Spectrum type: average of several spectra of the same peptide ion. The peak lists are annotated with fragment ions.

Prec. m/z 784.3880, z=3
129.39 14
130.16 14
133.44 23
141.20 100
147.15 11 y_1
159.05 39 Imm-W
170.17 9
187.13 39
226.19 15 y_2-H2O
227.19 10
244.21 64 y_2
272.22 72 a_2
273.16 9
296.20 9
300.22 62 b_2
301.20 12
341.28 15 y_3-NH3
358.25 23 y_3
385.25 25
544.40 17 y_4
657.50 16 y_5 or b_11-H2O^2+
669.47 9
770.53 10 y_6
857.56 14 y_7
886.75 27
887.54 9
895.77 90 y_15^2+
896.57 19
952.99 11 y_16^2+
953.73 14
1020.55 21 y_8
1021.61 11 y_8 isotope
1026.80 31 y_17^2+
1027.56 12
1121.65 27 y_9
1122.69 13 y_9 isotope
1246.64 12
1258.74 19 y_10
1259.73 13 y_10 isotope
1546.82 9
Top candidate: LWFDPTADFHTYSILWNPK, 99%
Modified residues: none | Formula: C115H155N25O29 | Matched intensity: 61% | Backbone bonds with an ion: 12 of 18

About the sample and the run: The sample derives from Zea mays. Fragmentation by HCD. Fragment m/z values are accurate only to about 0.5.